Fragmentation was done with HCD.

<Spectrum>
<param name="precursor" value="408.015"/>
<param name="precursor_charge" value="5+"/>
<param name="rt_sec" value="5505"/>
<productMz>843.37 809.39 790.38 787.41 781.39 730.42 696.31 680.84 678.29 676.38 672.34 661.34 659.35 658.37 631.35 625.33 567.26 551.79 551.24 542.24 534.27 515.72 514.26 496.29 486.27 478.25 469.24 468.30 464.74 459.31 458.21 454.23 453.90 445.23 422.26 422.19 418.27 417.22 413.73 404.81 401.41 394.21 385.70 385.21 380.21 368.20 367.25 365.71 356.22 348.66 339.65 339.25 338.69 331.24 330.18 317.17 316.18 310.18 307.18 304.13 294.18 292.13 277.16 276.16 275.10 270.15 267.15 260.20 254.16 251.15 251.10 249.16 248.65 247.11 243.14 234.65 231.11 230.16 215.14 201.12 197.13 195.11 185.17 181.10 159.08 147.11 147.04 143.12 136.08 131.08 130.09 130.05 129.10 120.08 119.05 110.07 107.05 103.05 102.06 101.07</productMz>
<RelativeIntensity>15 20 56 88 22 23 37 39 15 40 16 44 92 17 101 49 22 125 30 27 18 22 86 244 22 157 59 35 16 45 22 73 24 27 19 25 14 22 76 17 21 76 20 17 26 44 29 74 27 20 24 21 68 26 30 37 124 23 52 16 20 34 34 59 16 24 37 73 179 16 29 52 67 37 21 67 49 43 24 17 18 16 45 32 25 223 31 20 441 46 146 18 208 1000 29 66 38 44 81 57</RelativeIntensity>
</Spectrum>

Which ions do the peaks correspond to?
147.11 is y1 +K, 260.20 is y2 +I, 331.24 is y3 +A, 418.27 is y4 +S, 356.22 is y6(2+) +RH, 413.73 is y7(2+) +D, 276.16 is y7(3+), 478.25 is y8(2+) +E, 551.79 is y9(2+) +F, 368.20 is y9(3+), 625.33 is y10(2+) +F, 417.22 is y10(3+), 514.26 is y12(3+) +YQ, 254.16 is b2 +PR, 367.25 is b3 +I, 496.29 is b4 +E, 248.65 is b4(2+), 659.35 is b5 +Y, 330.18 is b5(2+), 787.41 is b6 +Q, 394.21 is b6(2+), 129.10 is y1-H2O, 130.09 is y1-NH3, 201.12 is y4-NH3(2+), 469.24 is y8-H2O(2+), 680.84 is y11-NH3(2+), 385.70 is b6-NH3(2+), 339.25 is a3, 468.30 is a4, 131.08 is SA-CO internal, 159.08 is SA internal, 215.14 is IE-CO internal, 243.14 is IE internal, 292.13 is YQ internal, 101.07 is immonium Q, 102.06 is immonium E, 110.07 is immonium H, 120.08 is immonium F, 136.08 is immonium Y

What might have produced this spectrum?
PRIEYQFFEDRHSAIK (confident, 99%)

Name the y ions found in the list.
y1, y2, y3, y4, y6, y7, y8, y9, y10 and y12.

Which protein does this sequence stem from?
UDP-glucose:glycoprotein glucosyltransferase 1 (UGGT1, Q9NYU2), residues 962 to 977.

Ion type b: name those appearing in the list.
b2, b3, b4, b5 and b6.